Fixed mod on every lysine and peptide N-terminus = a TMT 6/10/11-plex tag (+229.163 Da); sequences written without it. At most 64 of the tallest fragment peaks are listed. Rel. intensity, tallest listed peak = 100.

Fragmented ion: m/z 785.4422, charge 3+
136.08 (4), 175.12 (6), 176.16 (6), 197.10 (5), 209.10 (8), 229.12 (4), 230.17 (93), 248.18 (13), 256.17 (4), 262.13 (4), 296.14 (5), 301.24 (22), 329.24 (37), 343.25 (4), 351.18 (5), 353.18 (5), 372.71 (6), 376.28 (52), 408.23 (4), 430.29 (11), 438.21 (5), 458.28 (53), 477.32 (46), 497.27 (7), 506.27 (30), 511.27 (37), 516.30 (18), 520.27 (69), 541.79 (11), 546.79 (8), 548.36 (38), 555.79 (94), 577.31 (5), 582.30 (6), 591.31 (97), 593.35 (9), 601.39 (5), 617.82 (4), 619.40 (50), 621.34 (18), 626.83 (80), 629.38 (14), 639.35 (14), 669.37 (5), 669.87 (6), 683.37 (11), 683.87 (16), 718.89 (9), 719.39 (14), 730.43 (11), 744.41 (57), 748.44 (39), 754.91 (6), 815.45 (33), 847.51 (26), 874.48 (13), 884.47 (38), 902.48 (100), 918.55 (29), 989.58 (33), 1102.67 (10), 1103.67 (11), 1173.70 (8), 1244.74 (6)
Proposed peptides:
1) GAGTIDASHAAAIAAVEAATK: 0.99
Explained intensity: 80% | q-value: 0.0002 | Protein match: Pyruvate kinase (Pyk, O62619) | Observed mass: 2353.305 Da | Stretches of unproven order: G1-T4
Fragment matches: internal HA (209.10) | internal ID (229.12) | intact tag (230.17) | internal AAI (256.17) | internal ASH (296.14) | internal HAAA (351.18) | y(1) (376.28) | y(2) (477.32) | b(9)-H2O++ (511.27) | b(4) (516.30) | b(9)++ (520.27) | b(10)-H2O++ (546.79) | y(3) (548.36) | b(10)++ (555.79) | b(11)-H2O++ (582.30) | b(11)++ (591.31) | y(4)-H2O (601.39) | b(12)-H2O++ (617.82) | y(4) (619.40) | b(12)++ (626.83) | b(5) (629.38) | b(13)++ (683.37) | b(13)++ M+1 (683.87) | b(14)++ (718.89) | b(14)++ M+1 (719.39) | y(5)-H2O (730.43) | b(6) (744.41) | y(5) (748.44) | b(7) (815.45) | y(6) (847.51) | a(8) (874.48) | b(8)-H2O (884.47) | b(8) (902.48) | y(7) (918.55) | y(8) (989.58) | y(9) (1102.67) | y(9) M+1 (1103.67) | y(10) (1173.70) | y(11) (1244.74)

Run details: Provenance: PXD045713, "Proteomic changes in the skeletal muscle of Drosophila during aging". Biological source: Drosophila melanogaster. Enzyme: trypsin. Run on Orbitrap Fusion, fragmented with HCD.